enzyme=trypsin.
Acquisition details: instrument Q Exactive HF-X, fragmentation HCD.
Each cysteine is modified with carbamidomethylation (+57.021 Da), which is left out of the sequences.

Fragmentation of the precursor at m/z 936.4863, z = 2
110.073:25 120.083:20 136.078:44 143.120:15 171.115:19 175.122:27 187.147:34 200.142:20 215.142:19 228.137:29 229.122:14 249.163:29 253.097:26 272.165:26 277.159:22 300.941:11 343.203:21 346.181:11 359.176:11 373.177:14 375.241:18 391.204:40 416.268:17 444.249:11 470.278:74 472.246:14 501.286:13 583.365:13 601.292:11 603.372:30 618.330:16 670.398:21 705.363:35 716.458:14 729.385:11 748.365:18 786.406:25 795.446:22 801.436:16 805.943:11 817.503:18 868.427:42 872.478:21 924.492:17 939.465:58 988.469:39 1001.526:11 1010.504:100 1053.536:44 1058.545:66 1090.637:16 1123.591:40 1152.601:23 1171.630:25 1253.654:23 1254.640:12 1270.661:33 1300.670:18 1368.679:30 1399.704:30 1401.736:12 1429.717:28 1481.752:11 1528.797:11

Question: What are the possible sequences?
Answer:
1. YLNLDTVEESYGISLR, 0.99

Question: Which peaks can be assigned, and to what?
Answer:
136.08,immonium Y
1053.54,y9
391.20,b3
1368.68,y12
249.16,a2
175.12,y1
1152.60,y10
1253.65,y11
277.16,b2
795.45,y7
375.24,y3
924.49,y8
618.33,y11-H2O^2+
Further peaks fit a co-eluting peptide: TIGAVEELGEAMSIPTPR, 2+, precursor 935.99. Ions: b2 215.14, b3 272.17, b4 343.20, y4 470.28, y5 583.37, y6 670.40, y7 801.44, y8 872.48, y9 1001.53, y10 1058.55, y11 1171.63, y12 1300.67, y13 1429.72, y14 1528.80